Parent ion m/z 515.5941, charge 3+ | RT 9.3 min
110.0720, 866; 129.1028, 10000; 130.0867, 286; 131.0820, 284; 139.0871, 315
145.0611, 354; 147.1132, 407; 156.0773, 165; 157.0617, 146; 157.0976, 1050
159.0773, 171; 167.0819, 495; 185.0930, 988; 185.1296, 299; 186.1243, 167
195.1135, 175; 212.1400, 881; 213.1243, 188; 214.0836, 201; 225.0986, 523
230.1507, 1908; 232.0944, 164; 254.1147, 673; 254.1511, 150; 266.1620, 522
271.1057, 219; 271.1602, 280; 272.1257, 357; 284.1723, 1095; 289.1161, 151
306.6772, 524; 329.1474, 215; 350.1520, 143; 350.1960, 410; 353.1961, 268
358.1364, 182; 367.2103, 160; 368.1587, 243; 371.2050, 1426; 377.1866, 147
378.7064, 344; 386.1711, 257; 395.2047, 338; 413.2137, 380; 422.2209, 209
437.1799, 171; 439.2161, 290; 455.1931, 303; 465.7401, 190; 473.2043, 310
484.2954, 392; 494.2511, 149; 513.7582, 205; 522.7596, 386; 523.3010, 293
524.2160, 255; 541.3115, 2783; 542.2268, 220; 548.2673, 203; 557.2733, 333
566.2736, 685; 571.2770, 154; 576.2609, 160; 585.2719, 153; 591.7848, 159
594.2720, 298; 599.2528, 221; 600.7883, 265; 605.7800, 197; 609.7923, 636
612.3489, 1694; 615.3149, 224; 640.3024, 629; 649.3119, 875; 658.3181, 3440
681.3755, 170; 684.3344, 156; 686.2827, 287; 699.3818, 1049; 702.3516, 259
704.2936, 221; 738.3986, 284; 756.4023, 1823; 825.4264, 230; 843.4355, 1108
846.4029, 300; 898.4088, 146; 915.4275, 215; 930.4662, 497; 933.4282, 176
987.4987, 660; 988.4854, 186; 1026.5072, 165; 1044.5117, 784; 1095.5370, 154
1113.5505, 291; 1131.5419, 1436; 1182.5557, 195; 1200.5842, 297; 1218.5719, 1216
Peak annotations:
147.1132 → y1
284.1723 → y2
371.2050 → y3
484.2954 → y4
541.3115 → y5
271.1602 → y5^2
612.3489 → y6
306.6772 → y6^2
699.3818 → y7
350.1960 → y7^2
756.4023 → y8
378.7064 → y8^2
843.4355 → y9
422.2209 → y9^2
930.4662 → y10
465.7401 → y10^2
987.4987 → y11
494.2511 → y11^2
1044.5117 → y12
522.7596 → y12^2
1131.5419 → y13
566.2736 → y13^2
1218.5719 → y14
609.7923 → y14^2
658.3181 → y15^2
439.2161 → y15^3
230.1507 → b2
615.3149 → b7
702.3516 → b8
846.4029 → b10
933.4282 → b11
129.1028 → y1-H2O
130.0867 → y1-NH3
266.1620 → y2-H2O
353.1961 → y3-H2O
523.3010 → y5-H2O
681.3755 → y7-H2O
738.3986 → y8-H2O
825.4264 → y9-H2O
413.2137 → y9-H2O^2
1026.5072 → y12-H2O
513.7582 → y12-H2O^2
557.2733 → y13-H2O^2
600.7883 → y14-H2O^2
649.3119 → y15-H2O^2
212.1400 → b2-H2O
213.1243 → b2-NH3
684.3344 → b8-H2O
915.4275 → b11-H2O
131.0820 → SA-CO internal
145.0611 → SG internal
157.0976 → PS-CO internal
159.0773 → SA internal
167.0819 → PS-H2O internal
185.0930 → PS internal
214.0836 → SSG-H2O internal
225.0986 → SH internal
232.0944 → SSG internal
254.1147 → PSS-H2O internal
272.1257 → PSS internal
289.1161 → SSGG internal
329.1474 → PSSG internal
386.1711 → PSSGG internal
395.2047 → GLSH internal
473.2043 → PSSGGS internal
110.0720 → immonium H
Peptide call: TKPSSGGSSGSAGLSHK, 0.99
Precursor mass error: +0.9 ppm; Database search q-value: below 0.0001; Measured neutral mass: 1543.760 Da; Stretches of unproven order: T1-K2

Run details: The sample under study is from Fusarium graminearum. Protease: trypsin. The spectra were recorded on Q Exactive.